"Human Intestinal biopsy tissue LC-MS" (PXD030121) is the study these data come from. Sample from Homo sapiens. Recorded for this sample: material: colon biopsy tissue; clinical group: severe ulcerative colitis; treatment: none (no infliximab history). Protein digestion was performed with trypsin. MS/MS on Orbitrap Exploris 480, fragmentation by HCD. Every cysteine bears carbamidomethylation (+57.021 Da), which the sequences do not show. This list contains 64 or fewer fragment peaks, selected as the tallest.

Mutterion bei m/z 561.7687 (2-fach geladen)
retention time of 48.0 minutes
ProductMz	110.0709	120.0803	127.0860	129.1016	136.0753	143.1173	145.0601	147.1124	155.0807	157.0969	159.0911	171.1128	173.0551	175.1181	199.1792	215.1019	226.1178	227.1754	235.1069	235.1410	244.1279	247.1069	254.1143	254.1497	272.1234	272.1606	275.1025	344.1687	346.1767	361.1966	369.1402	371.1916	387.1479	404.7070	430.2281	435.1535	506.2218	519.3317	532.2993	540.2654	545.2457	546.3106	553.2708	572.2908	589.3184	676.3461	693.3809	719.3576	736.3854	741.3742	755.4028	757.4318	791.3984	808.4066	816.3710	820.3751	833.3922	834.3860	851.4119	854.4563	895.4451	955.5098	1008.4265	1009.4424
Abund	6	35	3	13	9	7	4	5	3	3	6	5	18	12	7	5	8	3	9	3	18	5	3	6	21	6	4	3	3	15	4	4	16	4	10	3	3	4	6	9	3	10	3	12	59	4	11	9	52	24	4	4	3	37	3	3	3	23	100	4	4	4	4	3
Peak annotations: immonium F at 120.0803 | internal GV-CO at 129.1016 | a2+ at 145.0601 | internal GV at 157.0969 | immonium W at 159.0911 | b2+ at 173.0551 | y1+ at 175.1181 | internal VD at 215.1019 | a3+ at 244.1279 | b3-H2O+ at 254.1143 | b3+ at 272.1234 | y2-NH3+ at 344.1687 | y2+ at 361.1966 | b4-H2O+ at 369.1402 | b4+ at 387.1479 | y3+ at 532.2993 | y4-NH3+ at 572.2908 | y4+ at 589.3184 | y5-NH3+ at 719.3576 | y5+ at 736.3854 | y6-NH3+ at 834.3860 | y6+ at 851.4119
Sequence: DGVDFGK[+43.0058]WR
Posterior probability: 0.90
Molecular formula: C50H71N15O15; Precursor mass error: -2.3 ppm; Explained intensity: 63%; Bond coverage: 7 of 8; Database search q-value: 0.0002; Source protein: Fructose-bisphosphate aldolase B (ALDOB, P05062); Measured neutral mass: 1121.523 Da